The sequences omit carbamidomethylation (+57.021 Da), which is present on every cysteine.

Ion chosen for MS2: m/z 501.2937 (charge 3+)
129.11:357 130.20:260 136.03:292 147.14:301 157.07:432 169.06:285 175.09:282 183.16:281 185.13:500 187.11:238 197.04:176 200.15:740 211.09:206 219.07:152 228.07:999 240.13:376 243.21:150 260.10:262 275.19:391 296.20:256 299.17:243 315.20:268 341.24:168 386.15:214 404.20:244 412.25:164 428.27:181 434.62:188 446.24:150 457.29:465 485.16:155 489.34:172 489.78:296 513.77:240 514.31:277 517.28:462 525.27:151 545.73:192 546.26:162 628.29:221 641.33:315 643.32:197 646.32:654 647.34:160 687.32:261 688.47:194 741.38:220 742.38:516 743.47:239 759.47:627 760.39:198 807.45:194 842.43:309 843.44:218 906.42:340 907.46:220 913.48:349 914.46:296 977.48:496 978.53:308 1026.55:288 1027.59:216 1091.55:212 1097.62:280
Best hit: INLALAM(ox)LEIEKK (99%)
Mods: oxidation on M7 | Explained intensity: 45% | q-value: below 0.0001 | Protein match: TPR repeat (Tery_3950, Q10XP6) | Measured neutral mass: 1500.859 Da
What each peak is:
y1 147.14
y2 275.19
y3 404.20
y4 517.28
y5 646.32
y6 759.47
y7 906.42
y8 977.48
y8^2 489.34
y9^2 545.73
b2 228.07
b3 341.24
b4 412.25
b5 525.27
b6^2 299.17
y1-18 129.11
y3-18 386.15
y5-18 628.29
y6-18 741.38
b2-17 211.09
a2 200.15
y5 M+1 647.34
y6 M+1 760.39
y7 M+1 907.46
y8 M+1 978.53

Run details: The sample material stems from Trichodesmium erythraeum IMS101. Conditions of this sample: strain: IMS101. The peptides result from digestion with trypsin. Mass spectrometer used: Orbitrap Fusion. MS2 resolution: low (0.5 m/z tolerance).